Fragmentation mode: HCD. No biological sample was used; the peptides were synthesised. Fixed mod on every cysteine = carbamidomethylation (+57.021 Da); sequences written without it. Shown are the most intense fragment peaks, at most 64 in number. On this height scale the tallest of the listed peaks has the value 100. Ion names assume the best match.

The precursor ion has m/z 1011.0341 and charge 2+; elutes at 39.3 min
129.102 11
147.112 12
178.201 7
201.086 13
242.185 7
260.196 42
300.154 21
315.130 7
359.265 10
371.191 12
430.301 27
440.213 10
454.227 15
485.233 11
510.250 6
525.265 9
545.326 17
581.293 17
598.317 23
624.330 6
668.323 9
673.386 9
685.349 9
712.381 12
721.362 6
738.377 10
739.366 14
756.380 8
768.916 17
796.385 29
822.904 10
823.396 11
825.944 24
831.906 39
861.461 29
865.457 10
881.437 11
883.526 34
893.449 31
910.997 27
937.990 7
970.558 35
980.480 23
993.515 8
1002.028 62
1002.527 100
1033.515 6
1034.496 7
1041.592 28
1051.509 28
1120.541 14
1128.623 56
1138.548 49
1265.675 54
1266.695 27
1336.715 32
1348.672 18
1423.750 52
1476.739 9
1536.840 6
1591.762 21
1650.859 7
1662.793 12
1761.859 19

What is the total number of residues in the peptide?
Number of residues: 20.

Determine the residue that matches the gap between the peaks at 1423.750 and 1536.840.
The distance between the peaks is 113.090, which fits the residue mass of leucine or isoleucine (L/I), 113.084.

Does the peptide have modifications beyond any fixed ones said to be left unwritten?
None.

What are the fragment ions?
y1 at 147.112, y2 at 260.196, y3 at 359.265, y4 at 430.301, y5 at 545.326, y6 at 673.386, y8 at 883.526, y9 at 970.558, y10 at 1041.592, y11 at 1128.623, y12 at 1265.675, y13 at 1336.715, y14 at 1423.750, y14^2 at 712.381, y15 at 1536.840, y15^2 at 768.916, y16 at 1650.859, y16^2 at 825.944, y17^2 at 861.461, y18^2 at 910.997, b2 at 201.086, b3 at 300.154, b4 at 371.191, b5 at 485.233, b6 at 598.317, b7 at 685.349, b8 at 756.380, b9 at 893.449, b10 at 980.480, b11 at 1051.509, b12 at 1138.548, b14 at 1348.672, b15 at 1476.739, b16 at 1591.762, b16^2 at 796.385, b17 at 1662.793, b17^2 at 831.906, b18 at 1761.859, b18^2 at 881.437, b19^2 at 937.990, y1-H2O at 129.102, y2-H2O at 242.185, y12-H2O^2 at 624.330, b6-NH3 at 581.293, b7-NH3 at 668.323, b8-H2O at 738.377, b8-NH3 at 739.366, b11-H2O at 1033.515, b11-NH3 at 1034.496, b12-H2O at 1120.541, b17-H2O^2 at 822.904, b17-NH3^2 at 823.396, prec-H2O^2 at 1002.028, prec-NH3^2 at 1002.527, int QDA at 315.130, int PIQD at 454.227, int PIQDA at 525.265

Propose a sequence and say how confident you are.
AEVANLSAHSASPIQDAVLK
Probability: 99%